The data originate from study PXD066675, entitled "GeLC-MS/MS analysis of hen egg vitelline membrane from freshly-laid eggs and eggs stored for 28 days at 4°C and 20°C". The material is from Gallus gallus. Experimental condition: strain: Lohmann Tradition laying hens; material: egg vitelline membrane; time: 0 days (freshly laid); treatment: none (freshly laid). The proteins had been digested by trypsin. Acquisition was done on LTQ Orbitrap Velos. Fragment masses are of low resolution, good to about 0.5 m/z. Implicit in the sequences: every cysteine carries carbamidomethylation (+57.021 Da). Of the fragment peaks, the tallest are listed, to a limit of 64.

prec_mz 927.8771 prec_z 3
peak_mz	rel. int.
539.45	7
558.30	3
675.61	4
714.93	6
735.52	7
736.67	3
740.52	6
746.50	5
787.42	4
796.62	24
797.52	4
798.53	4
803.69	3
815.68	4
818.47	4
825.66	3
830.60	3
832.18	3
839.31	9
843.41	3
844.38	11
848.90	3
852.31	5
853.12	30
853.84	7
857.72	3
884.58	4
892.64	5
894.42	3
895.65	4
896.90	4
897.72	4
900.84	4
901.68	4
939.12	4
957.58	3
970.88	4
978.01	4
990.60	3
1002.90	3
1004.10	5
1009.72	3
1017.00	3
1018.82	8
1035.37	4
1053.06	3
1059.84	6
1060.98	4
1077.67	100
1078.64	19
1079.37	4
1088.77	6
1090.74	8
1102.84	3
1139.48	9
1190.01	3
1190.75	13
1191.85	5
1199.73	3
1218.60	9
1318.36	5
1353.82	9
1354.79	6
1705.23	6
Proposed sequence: IEIPPLKVSLPAGIYIPSFGALTGSLK (prob. 99%)
Chemical formula: C133H217N29O35; Calculated mass: 2780.6092 Da; Precursor mass error: +0.1 ppm; Bonds covered: 9 of 26; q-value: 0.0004; Protein's organism: Gallus gallus; Precursor neutral mass: 2780.609 Da; Order taken from the database: I1-L10, P11-I14, S18-F19, G20-L22, T23-G24, S25-L26
What each peak is: y8 746.50 | y11 1077.67 | y11²⁺ 539.45 | y12 1190.75 | y13 1353.82 | b10 1090.74 | b14²⁺ 714.93 | b15²⁺ 796.62 | b16 1705.23 | b16²⁺ 853.12 | b17²⁺ 901.68 | b19²⁺ 1018.82 | b22²⁺ 1139.48 | b24²⁺ 1218.60 | b26²⁺ 1318.36 | b16-H2O²⁺ or b16-NH3²⁺ 844.38 | y11 isotope 1078.64 | y12 isotope 1191.85 | y13 isotope 1354.79